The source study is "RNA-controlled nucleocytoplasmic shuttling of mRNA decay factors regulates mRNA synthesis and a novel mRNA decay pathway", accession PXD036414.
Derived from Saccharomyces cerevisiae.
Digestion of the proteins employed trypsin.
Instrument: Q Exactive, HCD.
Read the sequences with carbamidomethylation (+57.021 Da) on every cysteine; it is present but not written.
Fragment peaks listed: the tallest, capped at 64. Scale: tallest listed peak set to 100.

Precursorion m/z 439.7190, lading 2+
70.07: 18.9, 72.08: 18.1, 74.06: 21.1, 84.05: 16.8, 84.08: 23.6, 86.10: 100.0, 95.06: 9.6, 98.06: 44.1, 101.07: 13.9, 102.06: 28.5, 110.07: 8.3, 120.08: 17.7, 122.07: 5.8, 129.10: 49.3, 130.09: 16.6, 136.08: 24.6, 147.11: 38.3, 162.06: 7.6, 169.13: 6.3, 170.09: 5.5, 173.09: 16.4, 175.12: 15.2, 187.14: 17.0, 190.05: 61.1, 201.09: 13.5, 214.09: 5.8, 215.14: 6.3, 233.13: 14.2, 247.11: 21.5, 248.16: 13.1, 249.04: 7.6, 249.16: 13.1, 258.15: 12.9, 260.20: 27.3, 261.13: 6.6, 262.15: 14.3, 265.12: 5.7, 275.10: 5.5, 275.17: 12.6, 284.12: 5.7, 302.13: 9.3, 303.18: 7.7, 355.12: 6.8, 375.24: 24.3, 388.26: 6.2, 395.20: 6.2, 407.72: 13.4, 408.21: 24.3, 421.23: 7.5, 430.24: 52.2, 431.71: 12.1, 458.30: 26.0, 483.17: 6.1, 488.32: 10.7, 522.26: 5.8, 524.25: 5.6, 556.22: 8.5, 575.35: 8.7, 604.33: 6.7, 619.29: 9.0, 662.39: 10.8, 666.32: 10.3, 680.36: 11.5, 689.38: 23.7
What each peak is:
72.08,V immonium
84.05,Q-NH3 immonium
84.08,K-NH3 immonium
86.10,L/I immonium
101.07,Q immonium
129.10,y1-H2O
130.09,y1-NH3
147.11,y1
162.06,a1
190.05,b1
258.15,y2-NH3
275.17,y2
284.12,int. DSV-H2O
302.13,int. DSV
388.26,y3
407.72,precursor-CH4SO 2+
689.38,y6
Top hit: (ac)-M(ox)DSVIQK
Confidence: firm, 99%
PTMs: acetylation on the N-terminus and oxidation on M1
Matched intensity: 40%
Bonds covered: 4 of 6
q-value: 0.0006
Protein's organism: Saccharomyces cerevisiae
Observed mass: 877.423 Da